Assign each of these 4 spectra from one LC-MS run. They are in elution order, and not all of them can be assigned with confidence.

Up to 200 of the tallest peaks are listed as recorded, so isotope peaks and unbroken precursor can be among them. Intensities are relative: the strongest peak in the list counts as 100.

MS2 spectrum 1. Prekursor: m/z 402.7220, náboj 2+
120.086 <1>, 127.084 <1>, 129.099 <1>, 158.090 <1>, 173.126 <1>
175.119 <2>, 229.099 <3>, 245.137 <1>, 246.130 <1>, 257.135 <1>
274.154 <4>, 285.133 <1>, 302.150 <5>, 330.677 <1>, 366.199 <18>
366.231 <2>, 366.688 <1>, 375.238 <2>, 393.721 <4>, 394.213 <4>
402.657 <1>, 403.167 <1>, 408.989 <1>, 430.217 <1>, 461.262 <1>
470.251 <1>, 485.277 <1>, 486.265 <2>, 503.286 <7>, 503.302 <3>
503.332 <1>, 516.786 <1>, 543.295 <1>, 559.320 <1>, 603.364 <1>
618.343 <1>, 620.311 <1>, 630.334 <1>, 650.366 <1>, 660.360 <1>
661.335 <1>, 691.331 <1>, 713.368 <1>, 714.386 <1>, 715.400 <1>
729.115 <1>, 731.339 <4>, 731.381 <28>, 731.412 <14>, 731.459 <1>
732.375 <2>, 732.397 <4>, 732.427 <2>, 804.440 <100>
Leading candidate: MGLQISR - 0.50
Identified fragments:
- y1-NH3, 158.090
- y1, 175.119
- a3, 274.154
- b3, 302.150
- y3, 375.238
- parent-H2O++, 393.721
- parent-NH3++, 394.213
- b4, 430.217
- y4-H2O, 485.277
- y4-NH3, 486.265
- y4, 503.302
- b5, 543.295
- b6, 630.334
- parent, 804.440

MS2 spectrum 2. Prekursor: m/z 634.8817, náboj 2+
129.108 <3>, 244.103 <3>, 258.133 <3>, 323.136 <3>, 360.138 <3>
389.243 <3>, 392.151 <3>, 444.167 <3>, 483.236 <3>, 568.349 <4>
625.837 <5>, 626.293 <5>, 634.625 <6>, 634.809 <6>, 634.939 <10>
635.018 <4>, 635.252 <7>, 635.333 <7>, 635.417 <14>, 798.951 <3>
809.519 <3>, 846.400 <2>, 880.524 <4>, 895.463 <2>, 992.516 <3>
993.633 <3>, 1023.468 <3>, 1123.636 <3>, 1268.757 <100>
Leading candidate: RLIQGIQAIEK - 0.35
Identified fragments:
- y3, 389.243
- b5, 568.349
- b8, 880.524
- b9, 993.633

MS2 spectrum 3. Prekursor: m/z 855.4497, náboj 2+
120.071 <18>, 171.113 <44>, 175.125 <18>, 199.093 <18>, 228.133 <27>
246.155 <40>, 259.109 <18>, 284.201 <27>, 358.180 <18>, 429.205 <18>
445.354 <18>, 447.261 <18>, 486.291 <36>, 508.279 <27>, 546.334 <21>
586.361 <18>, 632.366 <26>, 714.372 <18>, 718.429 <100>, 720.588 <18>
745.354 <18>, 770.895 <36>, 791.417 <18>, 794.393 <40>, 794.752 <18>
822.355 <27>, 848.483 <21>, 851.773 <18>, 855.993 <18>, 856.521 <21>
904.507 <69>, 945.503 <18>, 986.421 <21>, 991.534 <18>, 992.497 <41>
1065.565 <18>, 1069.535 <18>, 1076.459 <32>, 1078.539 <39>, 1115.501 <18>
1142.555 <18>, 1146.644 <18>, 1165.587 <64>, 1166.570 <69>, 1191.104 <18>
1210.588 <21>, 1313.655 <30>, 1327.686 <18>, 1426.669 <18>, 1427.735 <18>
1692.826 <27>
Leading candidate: AVIGGFSSSGEPLYVAR - 0.99
Calculated monoisotopic mass: 1708.8784 Da
Order not fixed by the main ion series: A1-V2, G4-F6, G10-E11, P12-L13, Y14-V15, A16-R17
Identified fragments:
- b2, 171.113
- internal IGG, 228.133
- y2, 246.155
- b3, 284.201
- internal LYVA, 447.261
- y4, 508.279
- y6, 718.429
- y8, 904.507
- y9, 991.534
- y10, 1078.539
- y11, 1165.587
- y14, 1426.669

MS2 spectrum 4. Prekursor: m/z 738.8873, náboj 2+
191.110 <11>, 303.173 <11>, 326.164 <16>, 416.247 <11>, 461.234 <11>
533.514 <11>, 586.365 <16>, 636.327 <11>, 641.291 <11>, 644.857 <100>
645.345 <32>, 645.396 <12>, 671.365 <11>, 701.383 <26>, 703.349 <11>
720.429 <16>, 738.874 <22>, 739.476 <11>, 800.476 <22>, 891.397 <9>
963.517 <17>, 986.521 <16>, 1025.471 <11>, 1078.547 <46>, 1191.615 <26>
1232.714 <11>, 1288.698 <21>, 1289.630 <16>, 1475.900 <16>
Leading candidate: TSPLDYVDAVLQR - 0.99
Calculated monoisotopic mass: 1475.7620 Da
Order not fixed by the main ion series: T1-S2, A9-L11, Q12-R13
Identified fragments:
- y2, 303.173
- y5, 586.365
- y11-NH3++, 636.327
- y11++, 644.857
- y6, 701.383
- y7, 800.476
- b8, 891.397
- y8, 963.517
- y9, 1078.547
- y10, 1191.615
- y11, 1288.698

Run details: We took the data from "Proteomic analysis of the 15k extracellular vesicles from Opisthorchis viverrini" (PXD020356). The biological source of the sample is Opisthorchis viverrini. 15k EVs trypsin-shaved for surface peptides; sonicated to release cargo; pellet solubilised in Triton X-100/SDS for membrane proteins; SDS-PAGE in-gel digestion; Zip-Tip desalting; nanoLC C18 3-40% acetonitrile gradient; TripleTOF 6600 positive-mode IDA. Sample details: material: extracellular vesicles pelleting at 15,000 g (microvesicles); extract: EV cargo (luminal) proteins. The protease used was trypsin. The instrument used was TripleTOF 6600.